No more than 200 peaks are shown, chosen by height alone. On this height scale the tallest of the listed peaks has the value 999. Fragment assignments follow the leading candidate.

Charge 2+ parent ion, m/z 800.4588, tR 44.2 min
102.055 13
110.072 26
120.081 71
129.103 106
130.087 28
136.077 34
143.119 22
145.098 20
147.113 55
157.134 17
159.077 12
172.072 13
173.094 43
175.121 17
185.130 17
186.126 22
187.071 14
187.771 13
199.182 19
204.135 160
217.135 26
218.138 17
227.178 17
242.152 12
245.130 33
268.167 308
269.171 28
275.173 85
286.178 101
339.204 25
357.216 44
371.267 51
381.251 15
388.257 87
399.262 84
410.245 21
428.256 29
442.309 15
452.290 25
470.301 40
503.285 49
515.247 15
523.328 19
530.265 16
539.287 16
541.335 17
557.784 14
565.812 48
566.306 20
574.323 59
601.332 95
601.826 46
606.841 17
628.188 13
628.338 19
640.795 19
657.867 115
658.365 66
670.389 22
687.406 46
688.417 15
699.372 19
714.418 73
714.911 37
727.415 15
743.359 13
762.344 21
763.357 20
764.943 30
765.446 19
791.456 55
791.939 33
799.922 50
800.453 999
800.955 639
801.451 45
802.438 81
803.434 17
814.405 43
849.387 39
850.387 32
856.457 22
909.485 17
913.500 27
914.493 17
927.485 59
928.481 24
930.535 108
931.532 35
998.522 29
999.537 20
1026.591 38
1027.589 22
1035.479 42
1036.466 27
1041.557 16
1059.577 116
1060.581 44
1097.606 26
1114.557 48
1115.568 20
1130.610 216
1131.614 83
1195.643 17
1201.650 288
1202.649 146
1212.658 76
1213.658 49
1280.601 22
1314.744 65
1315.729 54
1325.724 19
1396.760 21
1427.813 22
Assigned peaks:
800.453  prec(2+)
800.955  prec(2+)+i
268.167  b_3-18
1201.650  y_12
1130.610  y_11
204.135  y_2
1202.649  y_12+i
1059.577  y_10
657.867  y_13(2+)
930.535  y_9
129.103  y_1-18
286.178  b_3
601.332  y_12(2+)
388.257  y_4
275.173  y_3
399.262  b_4
1131.614  y_11+i
802.438  y_8
1212.658  b_12
714.418  y_14(2+)
658.365  y_13(2+)+i
1314.744  y_13
574.323  y_6
147.113  y_1
791.456  prec-18(2+)
371.267  a_4
503.285  y_5
1213.658  b_12+i
565.812  y_11(2+)
687.406  y_7
801.451  prec(2+)+2i
357.216  int KDI
1060.581  y_10+i
173.094  b_2
470.301  b_5
1026.591  b_10
931.532  y_9+i
791.939  prec-17(2+)
764.943  y_15(2+)
428.256  int KDIA
130.087  y_1-17
269.171  b_3-18+i
913.500  b_9
1097.606  b_11
452.290  b_5-18
1427.813  y_14
186.126  y_2-18
1027.589  b_10+i
670.389  b_7
1396.760  b_14
145.098  a_2
523.328  b_6-18
765.446  y_15(2+)+i
199.182  int LI-28
1325.724  b_13
185.130  int IA
227.178  int LI
606.841  b_12(2+)
1195.643  b_12-17
157.134  int IA-28
541.335  b_6
1041.557  y_10-18
727.415  b_15(2+)
381.251  b_4-18
187.071  int AD
102.055  Imm-E
242.152  int LAG
159.077  int AD-28
Top candidate: ATLIAAEKDIADLAGK 99%
Formula: C70H122N18O24; Theoretical neutral mass: 1598.8879 Da; Error: +9.4 ppm; From protein: Methyl-accepting chemotaxis protein (C3Y92_00935, A0A4P6HT95); Termini: one end was not made by the enzyme; Residues the ladder does not order: none

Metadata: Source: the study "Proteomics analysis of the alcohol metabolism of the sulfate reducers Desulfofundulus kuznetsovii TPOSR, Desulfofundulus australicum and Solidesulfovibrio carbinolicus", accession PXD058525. Conditions of this sample: material: cells; genotype: wild type; treatment: electron donor: methanol; dose: 20 mM; medium: sulfate basal medium with cobalt and vitamin B12; time: mid-exponential phase. The digesting enzyme was trypsin. Fragment spectra were generated by HCD and measured on Orbitrap Exploris 480.